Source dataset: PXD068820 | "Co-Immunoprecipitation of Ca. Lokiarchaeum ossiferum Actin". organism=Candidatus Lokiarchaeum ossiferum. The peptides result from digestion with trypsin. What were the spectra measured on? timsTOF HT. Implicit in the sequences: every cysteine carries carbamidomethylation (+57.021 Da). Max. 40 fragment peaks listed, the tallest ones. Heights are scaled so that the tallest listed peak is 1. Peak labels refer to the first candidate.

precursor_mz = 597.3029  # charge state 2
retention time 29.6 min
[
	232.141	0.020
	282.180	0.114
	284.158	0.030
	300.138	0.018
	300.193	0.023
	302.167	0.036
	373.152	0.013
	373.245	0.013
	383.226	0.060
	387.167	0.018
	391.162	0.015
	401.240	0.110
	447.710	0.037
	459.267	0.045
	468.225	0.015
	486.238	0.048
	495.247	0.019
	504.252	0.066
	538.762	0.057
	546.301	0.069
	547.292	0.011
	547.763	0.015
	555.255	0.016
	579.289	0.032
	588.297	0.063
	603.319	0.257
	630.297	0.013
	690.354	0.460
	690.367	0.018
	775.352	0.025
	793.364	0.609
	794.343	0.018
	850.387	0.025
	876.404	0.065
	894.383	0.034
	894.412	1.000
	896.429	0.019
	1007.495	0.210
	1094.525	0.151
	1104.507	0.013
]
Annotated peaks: 894.412 y8, 690.354 b7, 603.319 b6, 1007.495 y9, 1094.525 y10, 282.180 b3-H2O, 546.301 b5, 504.252 y9^2, 876.404 y8-H2O, 588.297 precursor-H2O^2, 538.762 y10-H2O^2, 447.710 y8^2, 300.193 b3, 495.247 y9-H2O^2, 391.162 internal VM(+15.99)GS, 547.763 y10^2, 630.297 y6-H2O
Potential peptides:
1. VSIVM(+15.99)GSLEDK [95%]
Molecular formula: C50H88N12O19S | Theoretical neutral mass: 1192.6009 Da | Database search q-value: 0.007 | Observed mass: 1192.591 Da